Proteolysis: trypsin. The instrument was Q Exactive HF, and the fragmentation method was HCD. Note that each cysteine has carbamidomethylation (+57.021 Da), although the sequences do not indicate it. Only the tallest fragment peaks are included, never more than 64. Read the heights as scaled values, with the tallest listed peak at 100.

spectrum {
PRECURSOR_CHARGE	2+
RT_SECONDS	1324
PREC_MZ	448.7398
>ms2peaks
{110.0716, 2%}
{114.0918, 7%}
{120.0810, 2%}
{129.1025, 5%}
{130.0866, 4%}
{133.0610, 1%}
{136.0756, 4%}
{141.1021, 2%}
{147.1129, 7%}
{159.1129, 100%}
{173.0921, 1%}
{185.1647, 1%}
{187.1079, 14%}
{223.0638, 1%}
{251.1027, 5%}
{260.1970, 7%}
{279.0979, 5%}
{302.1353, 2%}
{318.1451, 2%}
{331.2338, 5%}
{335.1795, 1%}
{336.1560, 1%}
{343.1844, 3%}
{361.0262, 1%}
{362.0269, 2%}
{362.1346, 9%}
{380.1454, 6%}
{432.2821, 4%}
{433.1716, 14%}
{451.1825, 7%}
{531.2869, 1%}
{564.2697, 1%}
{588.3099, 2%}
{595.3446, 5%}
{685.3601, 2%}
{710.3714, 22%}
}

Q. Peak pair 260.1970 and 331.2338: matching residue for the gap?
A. The difference is 71.0368, which corresponds to alanine (A), residue mass 71.0371.

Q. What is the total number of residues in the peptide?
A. Length: 8 residues.

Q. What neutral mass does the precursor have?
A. Neutral mass = 2 × (m/z − 1.00728) = 895.465 Da.

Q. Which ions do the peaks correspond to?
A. 147.1129 y1, 260.1970 y2, 331.2338 y3, 432.2821 y4, 595.3446 y5, 710.3714 y6, 187.1079 b2, 302.1353 b3, 129.1025 y1-H2O, 130.0866 y1-NH3, 159.1129 a2, 173.0921 TA internal, 251.1027 DY-CO internal, 279.0979 DY internal, 318.1451 YTA-H2O internal, 336.1560 YTA internal, 362.1346 DYT-H2O internal, 380.1454 DYT internal, 451.1825 DYTA internal, 136.0756 immonium Y

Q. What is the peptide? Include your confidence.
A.
1. SVDYTAIK: very high